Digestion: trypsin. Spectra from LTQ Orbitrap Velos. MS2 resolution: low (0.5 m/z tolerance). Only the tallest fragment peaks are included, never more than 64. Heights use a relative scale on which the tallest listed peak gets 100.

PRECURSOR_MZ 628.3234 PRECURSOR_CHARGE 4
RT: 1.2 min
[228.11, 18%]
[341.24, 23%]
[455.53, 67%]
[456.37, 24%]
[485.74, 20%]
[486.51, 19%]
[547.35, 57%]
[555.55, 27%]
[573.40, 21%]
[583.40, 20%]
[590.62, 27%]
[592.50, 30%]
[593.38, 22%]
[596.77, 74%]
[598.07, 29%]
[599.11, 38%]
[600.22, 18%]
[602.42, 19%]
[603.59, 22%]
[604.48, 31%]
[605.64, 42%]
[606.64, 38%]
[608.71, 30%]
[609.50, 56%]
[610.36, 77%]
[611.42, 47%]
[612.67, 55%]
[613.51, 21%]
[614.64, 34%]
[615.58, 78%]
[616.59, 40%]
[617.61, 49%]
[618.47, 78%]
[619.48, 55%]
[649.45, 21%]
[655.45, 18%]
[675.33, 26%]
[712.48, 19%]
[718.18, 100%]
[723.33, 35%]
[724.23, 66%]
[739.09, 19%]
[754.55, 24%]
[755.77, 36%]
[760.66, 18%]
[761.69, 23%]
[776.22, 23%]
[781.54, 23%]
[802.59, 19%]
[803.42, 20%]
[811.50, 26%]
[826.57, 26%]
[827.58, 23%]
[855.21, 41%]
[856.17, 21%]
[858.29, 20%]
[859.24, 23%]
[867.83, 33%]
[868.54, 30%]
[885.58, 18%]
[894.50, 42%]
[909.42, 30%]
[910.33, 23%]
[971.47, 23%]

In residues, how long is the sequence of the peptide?
The peptide is 22 residues long.

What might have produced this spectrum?
1. LNLPATLPEGYHTLTLTQDEQR (99%)

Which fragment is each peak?
610.36,b6
596.77,y15+++
724.23,y19+++
547.35,y4
894.50,y15++
723.33,b7
867.83,b16++
675.33,y5
811.50,b15++
776.22,y6
341.24,b3
781.54,y13++
802.59,b15-H2O++ or b8-H2O
228.11,b2

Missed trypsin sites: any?
None.

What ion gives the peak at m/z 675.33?
Ion: y5. m/z: 675.33. Corresponds to the last 5 residues (QDEQR), charge 1+.